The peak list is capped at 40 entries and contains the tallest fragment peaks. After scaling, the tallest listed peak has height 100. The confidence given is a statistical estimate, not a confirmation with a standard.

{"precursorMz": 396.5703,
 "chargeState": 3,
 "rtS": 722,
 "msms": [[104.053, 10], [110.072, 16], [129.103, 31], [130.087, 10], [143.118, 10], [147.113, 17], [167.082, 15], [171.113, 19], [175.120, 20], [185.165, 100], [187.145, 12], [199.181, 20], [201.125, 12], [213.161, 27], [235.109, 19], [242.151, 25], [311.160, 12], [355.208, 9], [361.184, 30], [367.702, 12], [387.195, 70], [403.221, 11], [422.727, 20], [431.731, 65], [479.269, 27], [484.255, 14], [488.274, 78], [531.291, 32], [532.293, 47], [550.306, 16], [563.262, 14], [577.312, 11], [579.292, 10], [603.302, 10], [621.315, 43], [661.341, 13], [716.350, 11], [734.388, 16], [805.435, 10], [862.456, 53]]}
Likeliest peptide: VIIGAIHEAHK, probability 0.50; or VILGAIHEAHK, probability 0.50
Leucine and isoleucine cannot be told apart here.
What each peak is (top candidate): 147.113 [y1] | 355.208 [y3] | 484.255 [y4] | 621.315 [y5] | 311.160 [y5++] | 367.702 [y6++] | 805.435 [y7] | 403.221 [y7++] | 862.456 [y8] | 431.731 [y8++] | 488.274 [y9++] | 213.161 [b2] | 129.103 [y1-H2O] | 130.087 [y1-NH3] | 603.302 [y5-H2O] | 422.727 [y8-H2O++] | 479.269 [y9-H2O++] | 185.165 [a2] | 143.118 [internal IG-CO] | 171.113 [internal IG] | 242.151 [internal IGA] | 110.072 [imm. H]

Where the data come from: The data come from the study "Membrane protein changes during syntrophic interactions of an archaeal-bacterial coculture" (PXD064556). Organisms in this study: Nitratidesulfovibrio vulgaris str. Hildenborough and Methanococcus maripaludis S2. Conditions of this sample: material: whole cells; medium: CCMA medium, anaerobic, 37 °C; time: stationary phase. The sample was digested using trypsin. Peptides were fragmented with HCD and the spectra were recorded on Orbitrap Exploris 480.